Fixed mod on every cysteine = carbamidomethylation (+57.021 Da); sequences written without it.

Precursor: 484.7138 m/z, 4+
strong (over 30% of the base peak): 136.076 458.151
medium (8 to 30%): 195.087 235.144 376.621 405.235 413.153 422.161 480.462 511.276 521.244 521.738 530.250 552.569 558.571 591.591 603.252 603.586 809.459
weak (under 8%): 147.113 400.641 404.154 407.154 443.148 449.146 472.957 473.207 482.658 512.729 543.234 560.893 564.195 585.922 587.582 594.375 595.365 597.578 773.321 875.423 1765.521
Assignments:
147.113	y1 +K
594.375	y4 +YRK
809.459	y6 +SQ
405.235	y6(2+)
511.276	y8(2+) +PD
558.571	y14(3+)
591.591	y15(3+) +V
458.151	b8(2+)
564.195	b10(2+) +PD
449.146	b8-18(2+)
235.144	a2
480.462	p-17(4+)
195.087	internal GH
136.076	imm Y
First choice: YVGHSMSDPDSQYRKK with a calcium ion in place of two protons (+37.947 Da) (unlocalised) [possible]
Observed mass: 1934.826 Da

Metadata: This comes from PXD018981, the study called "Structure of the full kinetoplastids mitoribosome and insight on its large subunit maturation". Organisms in this study: Leishmania tarentolae and Trypanosoma cruzi cruzi. Protease for the digest: trypsin. Data acquired on Q Exactive.